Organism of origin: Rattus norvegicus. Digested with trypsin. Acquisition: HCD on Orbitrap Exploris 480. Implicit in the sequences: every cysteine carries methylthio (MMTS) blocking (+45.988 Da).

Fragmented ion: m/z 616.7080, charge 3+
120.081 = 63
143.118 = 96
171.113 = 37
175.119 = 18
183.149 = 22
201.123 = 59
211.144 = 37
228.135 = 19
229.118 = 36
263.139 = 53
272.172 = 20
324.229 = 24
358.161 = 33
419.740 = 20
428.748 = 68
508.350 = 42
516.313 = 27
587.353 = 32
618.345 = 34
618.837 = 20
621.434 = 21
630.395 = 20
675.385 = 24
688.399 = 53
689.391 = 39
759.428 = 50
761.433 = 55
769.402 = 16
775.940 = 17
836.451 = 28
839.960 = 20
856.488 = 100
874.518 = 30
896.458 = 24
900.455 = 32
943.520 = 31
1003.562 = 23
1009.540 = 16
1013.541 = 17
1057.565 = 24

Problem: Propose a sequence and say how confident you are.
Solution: GLPLILAINSPATAEVIR
Estimated probability: 0.99

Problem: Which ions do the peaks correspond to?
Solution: a2 143.118, b2 171.113, y1 175.119, internal-LPL 324.229, y8-18(2+) 419.740, y8(2+) 428.748, internal-PLILA 508.350, y4 516.313, y5 587.353, internal-PLILAI 621.434, y6 688.399, y7 759.428, y8 856.488, y9 943.520, y10 1057.565

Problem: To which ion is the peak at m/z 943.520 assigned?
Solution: The peak at m/z 943.520 comes from y9, that is, the last 9 residues (SPATAEVIR), charge 1+.

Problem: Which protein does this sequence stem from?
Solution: Aldehyde oxidase 3 (Aox3, Q5QE80), residues 1290 to 1307.

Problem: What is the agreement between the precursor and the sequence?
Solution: Calculated m/z 616.7033 implies an error of +7.6 ppm.